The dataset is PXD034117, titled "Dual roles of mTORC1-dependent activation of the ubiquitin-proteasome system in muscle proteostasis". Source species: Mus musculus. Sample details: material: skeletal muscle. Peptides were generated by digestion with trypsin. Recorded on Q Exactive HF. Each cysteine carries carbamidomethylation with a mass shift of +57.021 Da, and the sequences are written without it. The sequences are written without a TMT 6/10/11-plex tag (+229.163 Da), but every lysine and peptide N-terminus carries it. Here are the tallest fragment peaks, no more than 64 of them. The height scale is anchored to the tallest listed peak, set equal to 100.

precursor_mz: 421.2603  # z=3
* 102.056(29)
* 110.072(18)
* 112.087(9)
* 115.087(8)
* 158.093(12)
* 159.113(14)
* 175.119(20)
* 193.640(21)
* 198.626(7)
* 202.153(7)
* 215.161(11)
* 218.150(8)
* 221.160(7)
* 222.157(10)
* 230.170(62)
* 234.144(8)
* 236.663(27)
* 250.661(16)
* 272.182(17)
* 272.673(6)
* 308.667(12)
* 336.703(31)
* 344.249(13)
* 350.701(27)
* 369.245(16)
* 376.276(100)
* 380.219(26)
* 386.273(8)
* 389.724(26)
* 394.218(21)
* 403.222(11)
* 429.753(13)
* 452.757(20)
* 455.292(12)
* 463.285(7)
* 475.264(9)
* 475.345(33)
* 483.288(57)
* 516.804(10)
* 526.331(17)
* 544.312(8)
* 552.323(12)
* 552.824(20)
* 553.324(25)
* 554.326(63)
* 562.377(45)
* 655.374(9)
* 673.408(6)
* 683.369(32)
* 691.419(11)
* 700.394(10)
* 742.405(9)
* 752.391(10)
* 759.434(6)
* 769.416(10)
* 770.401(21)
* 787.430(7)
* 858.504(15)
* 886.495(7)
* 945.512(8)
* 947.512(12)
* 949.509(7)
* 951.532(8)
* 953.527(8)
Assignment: RNAESVK, probability 99%
PTMs: only the fixed ones | Elemental formula: C48[13C]8H98N14[15N]2O16 | Monoisotopic mass: 1260.7556 Da | Precursor error: +2.8 ppm | Intensity explained: 53% | Bond coverage: 6 of 6 | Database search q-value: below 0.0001 | Neutral mass: 1260.759 Da | Order not fixed by the main ion series: none
Assigned peaks:
* 102.056(29) imm(E)
* 110.072(18) none
* 112.087(9) imm(R-NH3)
* 115.087(8) none
* 158.093(12) none
* 159.113(14) none
* 175.119(20) none
* 193.640(21) b(1)++
* 198.626(7) none
* 202.153(7) none
* 215.161(11) none
* 218.150(8) none
* 221.160(7) none
* 222.157(10) none
* 230.170(62) tag ion
* 234.144(8) none
* 236.663(27) none
* 250.661(16) b(2)++
* 272.182(17) none
* 272.673(6) none
* 308.667(12) none
* 336.703(31) none
* 344.249(13) none
* 350.701(27) b(4)++
* 369.245(16) none
* 376.276(100) y(1)
* 380.219(26) none
* 386.273(8) b(1)
* 389.724(26) none
* 394.218(21) b(5)++
* 403.222(11) none
* 429.753(13) none
* 452.757(20) none
* 455.292(12) none
* 463.285(7) none
* 475.264(9) none
* 475.345(33) y(2)
* 483.288(57) b(2)-NH3
* 516.804(10) none
* 526.331(17) none
* 544.312(8) none
* 552.323(12) none
* 552.824(20) none
* 553.324(25) none
* 554.326(63) b(3)-NH3
* 562.377(45) y(3)
* 655.374(9) none
* 673.408(6) y(4)-H2O
* 683.369(32) b(4)-NH3
* 691.419(11) y(4)
* 700.394(10) b(4)
* 742.405(9) none
* 752.391(10) none
* 759.434(6) a(5)
* 769.416(10) b(5)-H2O
* 770.401(21) b(5)-NH3
* 787.430(7) b(5)
* 858.504(15) a(6)
* 886.495(7) b(6)
* 945.512(8) none
* 947.512(12) none
* 949.509(7) none
* 951.532(8) none
* 953.527(8) none